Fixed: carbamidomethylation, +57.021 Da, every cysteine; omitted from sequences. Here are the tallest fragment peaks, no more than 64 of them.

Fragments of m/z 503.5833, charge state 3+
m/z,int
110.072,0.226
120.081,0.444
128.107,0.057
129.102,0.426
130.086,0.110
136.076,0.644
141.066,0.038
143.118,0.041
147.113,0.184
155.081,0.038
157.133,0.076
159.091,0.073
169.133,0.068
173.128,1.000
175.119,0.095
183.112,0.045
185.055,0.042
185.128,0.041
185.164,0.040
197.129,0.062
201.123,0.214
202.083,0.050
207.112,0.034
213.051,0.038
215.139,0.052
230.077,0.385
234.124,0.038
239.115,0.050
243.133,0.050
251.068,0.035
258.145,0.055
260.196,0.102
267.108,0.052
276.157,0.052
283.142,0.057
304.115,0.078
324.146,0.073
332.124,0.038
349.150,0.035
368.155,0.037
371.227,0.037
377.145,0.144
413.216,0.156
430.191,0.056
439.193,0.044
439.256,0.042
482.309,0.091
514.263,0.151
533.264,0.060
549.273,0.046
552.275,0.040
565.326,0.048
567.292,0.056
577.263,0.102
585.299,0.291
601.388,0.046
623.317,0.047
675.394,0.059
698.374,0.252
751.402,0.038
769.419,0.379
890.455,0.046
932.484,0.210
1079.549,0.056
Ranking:
#1 TVDNFYALATHEK: 99%
PTMs: none; Molecular formula: C68H101N17O22; Theoretical neutral mass: 1507.7307 Da; Precursor error: -1.7 ppm; Bond coverage: 10 of 12; Residues whose order the peaks leave open: T1-V2, D3-N4
Annotated peaks: 173.128 [a2] | 136.076 [imm(Y)] | 120.081 [imm(F)] | 129.102 [y1-H2O] | 230.077 [int DN] | 769.419 [y7] | 585.299 [y5] | 698.374 [y6] | 110.072 [imm(H)] | 201.123 [b2] | 932.484 [y8] | 147.113 [y1] | 413.216 [y3] | 514.263 [y4] | 377.145 [int DNF] | 130.086 [y1-NH3] | 577.263 [b5] | 157.133 [int AL-CO] | 1079.549 [y9] | 567.292 [y5-H2O] | 430.191 [b4] | 258.145 [y2-H2O] | 267.108 [int HE] | 276.157 [y2] | 239.115 [int TH] | 202.083 [int DN-CO] | 183.112 [b2-H2O] | 439.193 [int ATHE] | 185.128 [int AL] | 751.402 [y7-H2O] | 368.155 [int THE] | 207.112 [y3 2+]

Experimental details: The analysed material came from Pocillopora acuta. Conditions of this sample: material: whole larvae (pool of 10); time: planula larva. The proteins underwent trypsin digestion. The peptide ions were fragmented by HCD; the mass spectrometer was Q Exactive HF.